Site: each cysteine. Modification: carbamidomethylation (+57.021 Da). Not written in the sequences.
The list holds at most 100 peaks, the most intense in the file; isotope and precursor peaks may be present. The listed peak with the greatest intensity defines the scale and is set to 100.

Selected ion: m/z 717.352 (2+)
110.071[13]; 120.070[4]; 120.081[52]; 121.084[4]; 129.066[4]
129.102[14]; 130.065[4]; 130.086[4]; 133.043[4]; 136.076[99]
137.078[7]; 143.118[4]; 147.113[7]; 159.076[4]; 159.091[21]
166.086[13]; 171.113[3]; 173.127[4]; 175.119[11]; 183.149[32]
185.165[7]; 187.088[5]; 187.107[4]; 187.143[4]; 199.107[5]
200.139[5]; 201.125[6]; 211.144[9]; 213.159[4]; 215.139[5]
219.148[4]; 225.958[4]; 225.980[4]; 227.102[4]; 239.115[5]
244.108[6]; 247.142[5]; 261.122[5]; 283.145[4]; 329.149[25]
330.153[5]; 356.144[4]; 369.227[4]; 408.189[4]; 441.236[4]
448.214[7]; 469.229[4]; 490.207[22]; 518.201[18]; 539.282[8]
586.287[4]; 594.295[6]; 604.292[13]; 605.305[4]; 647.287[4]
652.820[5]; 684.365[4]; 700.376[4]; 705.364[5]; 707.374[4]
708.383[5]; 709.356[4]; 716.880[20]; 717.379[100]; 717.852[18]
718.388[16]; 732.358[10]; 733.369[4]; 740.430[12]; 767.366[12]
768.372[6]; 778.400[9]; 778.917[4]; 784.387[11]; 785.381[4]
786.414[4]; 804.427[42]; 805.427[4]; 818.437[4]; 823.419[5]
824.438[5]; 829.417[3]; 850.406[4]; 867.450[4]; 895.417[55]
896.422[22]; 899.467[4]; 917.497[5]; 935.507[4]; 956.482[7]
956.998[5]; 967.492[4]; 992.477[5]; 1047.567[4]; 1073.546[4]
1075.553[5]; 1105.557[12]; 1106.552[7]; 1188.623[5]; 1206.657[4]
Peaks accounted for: 166.086 is y1 +F; 329.149 is y2 +Y; 539.282 is y4 +PI; 261.122 is b2 +YP; 604.292 is b5 +ITE; 767.366 is b6 +Y; 895.417 is b7 +Q; 992.477 is b8 +P; 1105.557 is b9 +I; 586.287 is b5-H2O; 441.236 is internal PITE; 732.358 is internal PITEYQ; 120.081 is immonium F; 136.076 is immonium Y; 121.084 is immonium F isotope; 137.078 is immonium Y isotope; 330.153 is y2 isotope; 768.372 is b6 isotope; 896.422 is b7 isotope; 1106.552 is b9 isotope
Leading candidate: YPITEYQPIYF
ID confidence: 99%
Elemental formula: C72H96N12O19
Theoretical neutral mass: 1432.6915 Da
Share of listed intensity explained: 36%
Bonds covered: 7 of 10

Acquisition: The sample material stems from Scophthalmus maximus. Conditions of this sample: material: liver lipid droplets; time: 48 hours post-injection; treatment: PBS injection (control). Proteolysis was carried out with trypsin. Instrument and fragmentation method: Q Exactive HF, HCD.